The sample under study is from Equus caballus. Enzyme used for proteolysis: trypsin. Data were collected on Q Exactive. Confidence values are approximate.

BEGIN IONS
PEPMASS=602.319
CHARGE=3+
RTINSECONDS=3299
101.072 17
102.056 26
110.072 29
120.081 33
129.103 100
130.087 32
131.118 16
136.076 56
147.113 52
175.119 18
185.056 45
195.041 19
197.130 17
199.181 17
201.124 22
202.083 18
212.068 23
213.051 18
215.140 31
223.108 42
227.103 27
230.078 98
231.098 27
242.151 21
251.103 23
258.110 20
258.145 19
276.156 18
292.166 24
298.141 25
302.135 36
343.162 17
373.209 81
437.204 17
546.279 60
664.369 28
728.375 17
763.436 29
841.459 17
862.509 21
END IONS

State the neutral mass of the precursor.
Neutral mass = 3 × (m/z − 1.00728) = 1803.935 Da.

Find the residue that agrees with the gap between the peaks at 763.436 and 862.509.
The residue matching the gap of 99.073 is valine (V), residue mass 99.068.

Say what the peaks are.
mz,ion
147.113,y1
276.156,y2
373.209,y3
664.369,y5
763.436,y6
862.509,y7
230.078,b2
343.162,b3
129.103,y1-H2O
130.087,y1-NH3
258.145,y2-H2O
242.151,y4-H2O 2+
212.068,b2-H2O
213.051,b2-NH3
202.083,a2
197.130,internal LT-H2O
215.140,internal LT
227.103,internal PE
231.098,internal TE
258.110,internal QE
292.166,internal YK
101.072,imm. Q
102.056,imm. E
136.076,imm. Y

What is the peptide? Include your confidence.
DNLQELTEVVYKPEK
Est. probability: 0.99

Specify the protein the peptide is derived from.
Antiviral innate immune response receptor RIG-I (RIGI, A0A9L0TQS8), residues 535 to 549.

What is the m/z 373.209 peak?
m/z 373.209: y3, the last 3 residues (PEK), charge 1+.

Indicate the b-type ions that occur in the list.
b2 and b3.